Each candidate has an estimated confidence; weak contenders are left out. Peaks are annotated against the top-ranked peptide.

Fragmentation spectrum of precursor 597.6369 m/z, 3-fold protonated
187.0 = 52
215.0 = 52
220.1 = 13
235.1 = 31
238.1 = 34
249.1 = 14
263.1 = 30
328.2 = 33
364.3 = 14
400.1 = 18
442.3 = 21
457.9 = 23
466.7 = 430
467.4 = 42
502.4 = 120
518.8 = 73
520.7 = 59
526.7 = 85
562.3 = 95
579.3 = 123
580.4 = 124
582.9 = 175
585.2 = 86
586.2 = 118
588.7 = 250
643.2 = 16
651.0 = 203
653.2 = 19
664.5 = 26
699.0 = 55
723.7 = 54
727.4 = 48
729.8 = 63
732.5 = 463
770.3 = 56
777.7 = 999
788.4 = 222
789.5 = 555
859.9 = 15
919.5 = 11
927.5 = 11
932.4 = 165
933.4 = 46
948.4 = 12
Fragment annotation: [(238.1, "b2"), (518.8, "y14^3"), (520.7, "y9^2"), (727.4, "y6"), (777.7, "y14^2"), (927.5, "y8")]
Best match: TK[Label:13C(6)15N(2)]PADMVIEAYGHGQR[Label:13C(6)15N(4)]
Match probability: 60%

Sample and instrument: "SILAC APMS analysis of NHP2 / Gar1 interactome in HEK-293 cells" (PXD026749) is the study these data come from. Sample species: Homo sapiens. Sample conditions: strain: HEK293 Flp-In T-REx; material: GFP-Trap immunoprecipitate from whole-cell extract; treatment: doxycycline induction of GFP-tagged bait; time: 3 h induction; extract: SDS-PAGE gel slices, in-gel trypsin digest; mixed silac conditions: parental control cells (light), GFP-NHP2 (medium), GFP-GAR1 (heavy). The digest was prepared with trypsin. The spectra were recorded on LTQ Orbitrap Elite. Fragment tolerance: 0.5 m/z.